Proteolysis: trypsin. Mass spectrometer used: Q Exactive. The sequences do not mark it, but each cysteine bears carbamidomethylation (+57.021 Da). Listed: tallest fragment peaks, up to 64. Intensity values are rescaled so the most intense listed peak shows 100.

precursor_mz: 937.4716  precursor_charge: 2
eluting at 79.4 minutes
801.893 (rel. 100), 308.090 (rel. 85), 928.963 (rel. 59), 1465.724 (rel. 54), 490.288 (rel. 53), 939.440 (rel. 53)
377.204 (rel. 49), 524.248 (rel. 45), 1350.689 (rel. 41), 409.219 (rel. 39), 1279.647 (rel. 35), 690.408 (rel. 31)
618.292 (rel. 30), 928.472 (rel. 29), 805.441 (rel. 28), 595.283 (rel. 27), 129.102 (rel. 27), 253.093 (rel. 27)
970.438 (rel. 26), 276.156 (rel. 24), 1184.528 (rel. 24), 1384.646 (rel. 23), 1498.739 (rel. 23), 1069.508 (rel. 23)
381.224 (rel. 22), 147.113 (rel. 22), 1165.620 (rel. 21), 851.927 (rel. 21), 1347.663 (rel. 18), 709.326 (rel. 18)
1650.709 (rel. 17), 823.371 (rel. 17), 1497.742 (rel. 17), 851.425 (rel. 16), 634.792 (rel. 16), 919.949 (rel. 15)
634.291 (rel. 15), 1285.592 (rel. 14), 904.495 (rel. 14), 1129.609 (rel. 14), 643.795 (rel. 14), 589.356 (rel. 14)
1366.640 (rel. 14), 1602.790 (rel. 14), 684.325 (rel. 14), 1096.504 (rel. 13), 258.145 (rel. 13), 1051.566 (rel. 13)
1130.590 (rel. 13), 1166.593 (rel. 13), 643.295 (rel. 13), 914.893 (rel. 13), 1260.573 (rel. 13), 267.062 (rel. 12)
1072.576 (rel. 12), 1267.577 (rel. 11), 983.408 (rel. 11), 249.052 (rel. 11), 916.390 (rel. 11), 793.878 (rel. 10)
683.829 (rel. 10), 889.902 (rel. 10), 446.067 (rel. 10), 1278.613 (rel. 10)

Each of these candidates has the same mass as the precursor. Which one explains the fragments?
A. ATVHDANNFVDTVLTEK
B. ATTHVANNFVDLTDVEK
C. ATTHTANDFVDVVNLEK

A, sequence ATVHDANNFVDTVLTEK. Matched b and y ions stand at 28 for A, 3 for B and 3 for C.

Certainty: firm
Fragment assignments:
129.102	y1-H2O
147.113	y1
253.093	internal HD
258.145	y2-H2O
276.156	y2
377.204	y3
381.224	a4
409.219	b4
490.288	y4
524.248	b5
589.356	y5
595.283	b6
634.291	b12-H2O++
634.792	b12-H2O++ iso1
643.295	b12++
643.795	b12++ iso1
683.829	b13-H2O++
684.325	b13-NH3++
690.408	y6
709.326	b7
801.893	y14++
805.441	y7
823.371	b8
851.425	y15++
851.927	y15++ iso1
904.495	y8
928.472	precursor-H2O++
928.963	precursor-NH3++
970.438	b9
1051.566	y9
1069.508	b10
1165.620	y10
1184.528	b11
1267.577	b12-H2O
1279.647	y11
1285.592	b12
1350.689	y12
1366.640	b13-H2O
1384.646	b13
1465.724	y13
1497.742	b14
1498.739	b14 iso1
1602.790	y14